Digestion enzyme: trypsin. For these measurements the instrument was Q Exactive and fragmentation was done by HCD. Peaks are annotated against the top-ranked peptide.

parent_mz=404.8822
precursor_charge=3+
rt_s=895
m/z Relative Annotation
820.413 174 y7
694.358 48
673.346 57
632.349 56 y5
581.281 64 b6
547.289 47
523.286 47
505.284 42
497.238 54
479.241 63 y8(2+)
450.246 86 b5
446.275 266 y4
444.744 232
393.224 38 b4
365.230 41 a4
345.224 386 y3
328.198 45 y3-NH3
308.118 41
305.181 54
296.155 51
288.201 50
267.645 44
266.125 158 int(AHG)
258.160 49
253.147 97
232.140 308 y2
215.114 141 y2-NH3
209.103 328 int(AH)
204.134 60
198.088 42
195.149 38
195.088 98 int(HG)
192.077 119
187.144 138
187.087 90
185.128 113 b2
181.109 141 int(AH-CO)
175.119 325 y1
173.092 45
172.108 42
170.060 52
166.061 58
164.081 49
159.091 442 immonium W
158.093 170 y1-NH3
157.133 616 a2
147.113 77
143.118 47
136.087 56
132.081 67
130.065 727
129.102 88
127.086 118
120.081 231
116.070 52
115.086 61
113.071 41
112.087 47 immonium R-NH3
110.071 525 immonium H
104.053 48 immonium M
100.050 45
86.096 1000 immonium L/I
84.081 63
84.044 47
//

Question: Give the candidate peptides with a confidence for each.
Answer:
#1 AIAHGMWTLGR: 0.99

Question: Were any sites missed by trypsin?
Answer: Zero.